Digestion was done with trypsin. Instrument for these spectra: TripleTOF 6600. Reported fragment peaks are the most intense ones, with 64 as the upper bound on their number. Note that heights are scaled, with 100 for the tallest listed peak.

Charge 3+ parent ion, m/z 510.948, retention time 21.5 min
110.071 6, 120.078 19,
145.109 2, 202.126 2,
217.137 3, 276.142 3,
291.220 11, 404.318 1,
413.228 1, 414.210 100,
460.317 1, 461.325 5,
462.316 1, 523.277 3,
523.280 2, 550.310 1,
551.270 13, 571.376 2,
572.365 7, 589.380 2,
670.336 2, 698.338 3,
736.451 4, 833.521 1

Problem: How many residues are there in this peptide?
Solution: 11 amino acid residues.

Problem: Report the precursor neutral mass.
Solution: With 1.00728 as the proton mass, (m/z − 1.00728) × 3 = 1529.822 Da.

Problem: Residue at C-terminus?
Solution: Lysine (K).

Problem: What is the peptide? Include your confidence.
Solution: [iTRAQ4plex]-GPDHFPFQGLK[iTRAQ4plex] (almost certain)

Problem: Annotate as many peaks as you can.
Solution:
291.22,y1
461.33,y3
589.38,y4
736.45,y5
833.52,y6
202.13,b1
414.21,b3
551.27,b4
276.14,b4²⁺
698.34,b5
571.38,y4-H2O
572.37,y4-NH3
523.28,a4
670.34,a5
110.07,H immonium
145.11,cleaved tag

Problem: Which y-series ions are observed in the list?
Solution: y1, y3, y4, y5 and y6.

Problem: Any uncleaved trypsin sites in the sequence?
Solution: No.

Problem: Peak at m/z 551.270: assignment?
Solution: The ion b4 accounts for m/z 551.270: the first 4 residues (GPDH), charge 1+.

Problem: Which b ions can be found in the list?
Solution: b1, b3, b4 and b5.